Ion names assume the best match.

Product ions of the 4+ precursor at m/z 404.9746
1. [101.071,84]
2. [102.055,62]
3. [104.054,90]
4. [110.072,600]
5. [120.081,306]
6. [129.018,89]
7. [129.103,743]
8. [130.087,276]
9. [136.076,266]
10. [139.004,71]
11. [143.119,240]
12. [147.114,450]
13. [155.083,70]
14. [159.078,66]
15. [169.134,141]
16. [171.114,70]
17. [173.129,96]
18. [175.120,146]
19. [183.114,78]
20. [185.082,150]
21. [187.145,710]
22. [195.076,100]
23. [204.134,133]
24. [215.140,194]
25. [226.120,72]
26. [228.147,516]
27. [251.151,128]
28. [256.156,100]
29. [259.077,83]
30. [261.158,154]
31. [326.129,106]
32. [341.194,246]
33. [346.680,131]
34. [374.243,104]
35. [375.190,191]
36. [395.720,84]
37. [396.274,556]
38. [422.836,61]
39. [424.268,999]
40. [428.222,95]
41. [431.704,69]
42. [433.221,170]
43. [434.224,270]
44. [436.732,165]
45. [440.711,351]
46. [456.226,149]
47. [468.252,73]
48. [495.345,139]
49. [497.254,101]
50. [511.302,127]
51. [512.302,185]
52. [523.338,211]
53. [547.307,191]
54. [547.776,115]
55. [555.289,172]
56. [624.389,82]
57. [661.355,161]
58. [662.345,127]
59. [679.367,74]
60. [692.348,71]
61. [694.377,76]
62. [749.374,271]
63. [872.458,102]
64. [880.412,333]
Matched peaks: 147.114 y1 +K; 204.134 y2 +G; 341.194 y3 +H; 456.226 y4 +D; 555.289 y5 +V; 692.348 y6 +H; 346.680 y6++; 749.374 y7 +G; 375.190 y7++; 880.412 y8 +M; 440.711 y8++; 497.254 y9++ +I; 547.776 y10++ +T; 228.147 b2 +RA; 424.268 b4 +PV; 523.338 b5 +V; 624.389 b6 +T; 129.103 y1-H2O; 130.087 y1-NH3; 431.704 y8-H2O++; 396.274 a4; 495.345 a5; 187.145 int. TI-CO; 215.140 int. TI; 326.129 int. MGH; 104.054 imm M; 110.072 imm H
Candidate peptides:
1) RAPVVTIMGHVDHGK 99%
Mods: none | Molecular formula: C70H117N23O19S | Precursor error: +4.7 ppm | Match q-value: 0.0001 | Protein match: Translation initiation factor IF-2, mitochondrial (IFM1, P25038) | Protein positions: 144-158 | Taxon: Saccharomyces cerevisiae | Neutral mass: 1615.869 Da | Order not fixed by the main ion series: R1-A2, P3-V4

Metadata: Organism(s): Saccharomyces cerevisiae. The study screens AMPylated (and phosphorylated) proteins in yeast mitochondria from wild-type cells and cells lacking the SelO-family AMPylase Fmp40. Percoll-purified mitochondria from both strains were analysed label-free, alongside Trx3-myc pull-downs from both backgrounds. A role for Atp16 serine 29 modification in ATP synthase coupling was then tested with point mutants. Experimental condition: material: mitochondria; genotype: fmp40 deletion; method: Orbitrap Exploris 480, DDA positive mode. enzyme=trypsin. Dissociation method: HCD.